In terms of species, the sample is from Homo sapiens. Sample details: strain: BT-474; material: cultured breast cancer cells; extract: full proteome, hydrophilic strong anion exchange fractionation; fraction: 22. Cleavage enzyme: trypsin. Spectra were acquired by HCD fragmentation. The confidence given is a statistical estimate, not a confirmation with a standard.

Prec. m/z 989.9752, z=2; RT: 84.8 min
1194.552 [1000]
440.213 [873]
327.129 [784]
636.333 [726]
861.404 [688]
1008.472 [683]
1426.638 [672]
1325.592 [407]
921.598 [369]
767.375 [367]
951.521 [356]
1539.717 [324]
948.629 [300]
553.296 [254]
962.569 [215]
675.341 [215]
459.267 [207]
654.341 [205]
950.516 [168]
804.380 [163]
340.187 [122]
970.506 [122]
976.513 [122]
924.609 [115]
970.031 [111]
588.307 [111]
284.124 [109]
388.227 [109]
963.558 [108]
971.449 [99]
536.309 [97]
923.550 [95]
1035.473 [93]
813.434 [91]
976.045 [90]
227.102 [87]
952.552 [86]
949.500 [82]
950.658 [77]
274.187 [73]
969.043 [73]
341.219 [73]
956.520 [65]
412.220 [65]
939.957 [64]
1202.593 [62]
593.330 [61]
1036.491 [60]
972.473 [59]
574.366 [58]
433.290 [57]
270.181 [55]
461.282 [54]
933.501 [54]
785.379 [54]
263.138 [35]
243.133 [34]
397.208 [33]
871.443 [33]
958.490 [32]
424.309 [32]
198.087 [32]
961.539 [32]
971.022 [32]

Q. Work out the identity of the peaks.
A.
274.187,y2 +VR
388.227,y3 +N
459.267,y4 +A
588.307,y5 +E
675.341,y6 +S
804.380,y7 +E
861.404,y8 +G
1008.472,y9 +F
1194.552,y10 +W
1325.592,y11 +M
1426.638,y12 +T
1539.717,y13 +L
939.957,y16 2+ +PEL
198.087,b2 +(+43.01)-GP
327.129,b3 +E
440.213,b4 +L
553.296,b5 +L
654.341,b6 +T
785.379,b7 +M
636.333,b6-H2O
767.375,b7-H2O
412.220,a4
227.102,int. PE
243.133,int. EL
340.187,int. PEL

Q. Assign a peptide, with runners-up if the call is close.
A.
#1 (+43.01)-GPELLTMWFGESEANVR | 90%

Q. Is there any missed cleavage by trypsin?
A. The peptide contains none.

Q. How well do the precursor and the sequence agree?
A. The m/z should be 989.9700 in theory, so the error is +5.2 ppm.